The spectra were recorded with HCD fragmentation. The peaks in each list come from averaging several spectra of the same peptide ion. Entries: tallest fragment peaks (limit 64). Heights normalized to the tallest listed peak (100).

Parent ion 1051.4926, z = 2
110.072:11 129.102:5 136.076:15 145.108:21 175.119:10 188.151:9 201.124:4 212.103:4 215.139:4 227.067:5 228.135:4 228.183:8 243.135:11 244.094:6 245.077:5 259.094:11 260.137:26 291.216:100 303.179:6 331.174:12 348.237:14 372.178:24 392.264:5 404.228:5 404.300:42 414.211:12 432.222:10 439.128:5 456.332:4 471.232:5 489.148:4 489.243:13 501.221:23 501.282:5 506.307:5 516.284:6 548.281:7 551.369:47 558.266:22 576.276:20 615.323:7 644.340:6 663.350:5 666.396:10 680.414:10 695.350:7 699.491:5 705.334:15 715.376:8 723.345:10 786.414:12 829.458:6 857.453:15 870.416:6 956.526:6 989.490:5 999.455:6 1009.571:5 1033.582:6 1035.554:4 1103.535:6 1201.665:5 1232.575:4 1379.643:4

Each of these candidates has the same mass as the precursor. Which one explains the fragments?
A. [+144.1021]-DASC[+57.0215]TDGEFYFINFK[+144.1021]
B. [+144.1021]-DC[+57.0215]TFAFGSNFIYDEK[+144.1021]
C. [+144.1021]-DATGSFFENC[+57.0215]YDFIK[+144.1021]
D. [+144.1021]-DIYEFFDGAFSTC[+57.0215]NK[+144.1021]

[+144.1021]-DATGSFFENC[+57.0215]YDFIK[+144.1021], option C. Compare the matched b and y ions: 3 for A, 2 for B, 17 for C and 2 for D.

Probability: 99%
Peak labels: {"291.216": "y1", "551.369": "y3", "404.300": "y2", "260.137": "b1", "558.266": "b5-18", "145.108": "whole tag", "576.276": "b5", "705.334": "b6-18", "136.076": "immonium Y", "489.243": "b4", "414.211": "b3-18", "331.174": "b2", "723.345": "b6", "666.396": "y4", "432.222": "b3", "695.350": "a6", "548.281": "a5", "870.416": "b7", "303.179": "a2", "999.455": "b8", "829.458": "y5", "1103.535": "y7", "244.094": "internal EN", "439.128": "internal C[+57.0215]YD", "989.490": "y6", "471.232": "b4-18", "404.228": "a3", "1232.575": "y8", "1379.643": "y9"}